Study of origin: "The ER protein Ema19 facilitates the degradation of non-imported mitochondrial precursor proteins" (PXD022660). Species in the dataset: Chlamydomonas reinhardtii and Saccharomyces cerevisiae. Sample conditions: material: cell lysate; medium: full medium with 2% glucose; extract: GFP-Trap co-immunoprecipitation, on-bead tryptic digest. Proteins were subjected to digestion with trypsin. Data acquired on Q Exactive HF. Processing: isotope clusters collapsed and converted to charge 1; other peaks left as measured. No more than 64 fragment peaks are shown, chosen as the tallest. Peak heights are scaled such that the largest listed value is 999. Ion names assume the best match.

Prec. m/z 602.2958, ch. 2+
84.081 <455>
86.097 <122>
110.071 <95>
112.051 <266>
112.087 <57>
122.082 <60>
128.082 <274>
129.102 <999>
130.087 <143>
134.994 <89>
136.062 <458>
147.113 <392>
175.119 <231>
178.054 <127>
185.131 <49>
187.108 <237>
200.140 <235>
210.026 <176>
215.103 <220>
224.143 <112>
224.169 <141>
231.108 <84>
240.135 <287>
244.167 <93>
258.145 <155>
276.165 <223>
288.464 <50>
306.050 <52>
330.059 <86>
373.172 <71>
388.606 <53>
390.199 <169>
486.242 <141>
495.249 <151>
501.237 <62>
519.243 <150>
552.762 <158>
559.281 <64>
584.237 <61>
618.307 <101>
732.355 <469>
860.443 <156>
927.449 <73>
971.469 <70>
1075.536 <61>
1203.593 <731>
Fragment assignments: 147.113 y1 +K, 390.199 y3 +NE, 519.243 y4 +E, 618.307 y5 +V, 732.355 y6 +N, 860.443 y7 +K, 495.249 y8²⁺ +E, 552.762 y9²⁺ +D, 215.103 b2 +VD, 129.102 y1-H2O, 130.087 y1-NH3, 258.145 y2-H2O, 373.172 y3-NH3, 501.237 y4-H2O, 971.469 y8-H2O, 486.242 y8-H2O²⁺, 187.108 a2, 1203.593 precursor, 84.081 imm(K-NH3)
Suggested sequence: VDEKNVENEK (confident)
Modifications: none; Monoisotopic mass: 1202.5779 Da; Bond coverage: 8 of 9; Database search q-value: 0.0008; Order not fixed by the main ion series: N8-E9